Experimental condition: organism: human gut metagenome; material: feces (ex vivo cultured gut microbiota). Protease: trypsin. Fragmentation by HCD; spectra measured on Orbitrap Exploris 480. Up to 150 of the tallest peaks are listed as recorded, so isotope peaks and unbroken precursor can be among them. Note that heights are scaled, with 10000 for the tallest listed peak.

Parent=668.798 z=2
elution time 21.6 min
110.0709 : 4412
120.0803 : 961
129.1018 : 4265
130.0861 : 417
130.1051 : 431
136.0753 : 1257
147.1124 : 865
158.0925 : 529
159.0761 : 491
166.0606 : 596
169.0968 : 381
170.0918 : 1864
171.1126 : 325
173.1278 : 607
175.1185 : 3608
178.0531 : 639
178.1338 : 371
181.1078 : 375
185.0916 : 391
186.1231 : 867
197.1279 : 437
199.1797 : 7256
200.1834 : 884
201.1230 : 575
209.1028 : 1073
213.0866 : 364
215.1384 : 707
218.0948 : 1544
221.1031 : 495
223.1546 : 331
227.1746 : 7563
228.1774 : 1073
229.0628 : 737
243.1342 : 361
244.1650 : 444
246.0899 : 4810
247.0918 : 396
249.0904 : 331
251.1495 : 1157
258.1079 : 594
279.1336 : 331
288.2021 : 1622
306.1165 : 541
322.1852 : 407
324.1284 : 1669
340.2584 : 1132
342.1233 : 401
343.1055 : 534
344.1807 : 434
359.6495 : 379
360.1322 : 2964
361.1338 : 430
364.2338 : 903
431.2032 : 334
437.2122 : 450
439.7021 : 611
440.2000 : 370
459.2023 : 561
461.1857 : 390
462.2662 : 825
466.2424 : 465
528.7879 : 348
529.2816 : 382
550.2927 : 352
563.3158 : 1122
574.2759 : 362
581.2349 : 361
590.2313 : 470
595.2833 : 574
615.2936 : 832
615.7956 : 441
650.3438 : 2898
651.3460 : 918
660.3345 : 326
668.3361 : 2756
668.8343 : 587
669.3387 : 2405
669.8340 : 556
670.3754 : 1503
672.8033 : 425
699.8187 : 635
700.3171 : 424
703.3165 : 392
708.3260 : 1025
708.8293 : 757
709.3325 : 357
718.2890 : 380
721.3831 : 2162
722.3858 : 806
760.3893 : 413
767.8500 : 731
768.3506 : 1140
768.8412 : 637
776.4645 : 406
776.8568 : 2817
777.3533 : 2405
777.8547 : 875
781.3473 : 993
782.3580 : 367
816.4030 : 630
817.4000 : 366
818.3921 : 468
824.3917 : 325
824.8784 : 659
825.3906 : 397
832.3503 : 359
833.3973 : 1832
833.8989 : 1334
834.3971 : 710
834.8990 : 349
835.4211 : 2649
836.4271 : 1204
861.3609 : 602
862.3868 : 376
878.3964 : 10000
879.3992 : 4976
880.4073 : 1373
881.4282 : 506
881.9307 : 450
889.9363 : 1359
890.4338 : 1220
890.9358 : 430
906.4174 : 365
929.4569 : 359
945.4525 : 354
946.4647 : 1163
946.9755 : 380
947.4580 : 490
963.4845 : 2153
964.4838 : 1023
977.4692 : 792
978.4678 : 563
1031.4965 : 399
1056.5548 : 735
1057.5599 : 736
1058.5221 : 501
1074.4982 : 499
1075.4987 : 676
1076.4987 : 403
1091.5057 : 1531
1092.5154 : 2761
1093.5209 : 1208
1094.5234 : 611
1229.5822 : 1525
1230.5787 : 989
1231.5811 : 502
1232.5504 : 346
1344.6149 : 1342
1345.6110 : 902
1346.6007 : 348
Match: NMNVPGEEQYR, high, 99%
Mods: none
Chemical formula: C55H85N17O20S
Calculated mass: 1335.5877 Da
Fragment assignments: 136.0753: immonium Y, 158.0925: y1-NH3, 175.1185: y1, 218.0948: a2, 229.0628: b2-NH3, 246.0899: b2, 247.0918: b2 iso1, 342.1233: b3-H2O, 343.1055: b3-NH3, 360.1322: b3, 361.1338: b3 iso1, 431.2032: a4, 439.7021: y7++, 440.2000: y7++ iso1, 459.2023: b4, 466.2424: y3, 595.2833: y4, 781.3473: y6, 861.3609: y7-NH3, 878.3964: y7, 879.3992: y7 iso1, 880.4073: y7 iso2, 977.4692: y8, 978.4678: y8 iso1, 1074.4982: y9-NH3, 1091.5057: y9
Apparently also in the isolation window: ILILHADHEQNASTSTVR, 3+, precursor 669.02. Ions: 227.1746: b2, 340.2584: b3, 462.2662: y4, 563.3158: y5, 650.3438: y6, 721.3831: y7, 776.4645: b7, 835.4211: y8, 963.4845: y9, 1229.5822: y11, 1344.6149: y12